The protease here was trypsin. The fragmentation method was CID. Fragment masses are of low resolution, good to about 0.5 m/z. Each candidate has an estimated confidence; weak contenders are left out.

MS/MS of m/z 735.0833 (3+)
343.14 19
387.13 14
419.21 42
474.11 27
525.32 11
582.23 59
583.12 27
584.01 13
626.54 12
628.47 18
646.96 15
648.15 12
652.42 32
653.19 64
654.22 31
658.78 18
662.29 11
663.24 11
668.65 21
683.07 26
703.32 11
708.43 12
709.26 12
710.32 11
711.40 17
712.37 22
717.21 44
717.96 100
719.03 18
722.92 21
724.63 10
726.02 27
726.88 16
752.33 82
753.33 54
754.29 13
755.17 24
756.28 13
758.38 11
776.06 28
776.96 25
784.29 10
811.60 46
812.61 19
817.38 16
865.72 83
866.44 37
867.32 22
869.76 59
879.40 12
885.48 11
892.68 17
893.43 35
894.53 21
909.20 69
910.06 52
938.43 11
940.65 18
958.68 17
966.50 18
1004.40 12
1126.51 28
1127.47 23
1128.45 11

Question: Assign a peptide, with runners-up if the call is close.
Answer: GVMVSPVLKPGVVSVTAYFPR (prob. 0.99)

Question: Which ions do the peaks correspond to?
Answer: 387.13: b4 | 419.21: y3 | 474.11: b5 | 582.23: y4 | 583.12: y4 iso1 | 646.96: y12(2+) | 653.19: y5 | 654.22: y5 iso1 | 776.06: b16(2+) | 811.60: b17(2+) | 817.38: y15(2+) | 865.72: y16(2+) | 893.43: b18(2+) or b9-18 | 909.20: y17(2+) | 958.68: y18(2+) | 966.50: b19(2+)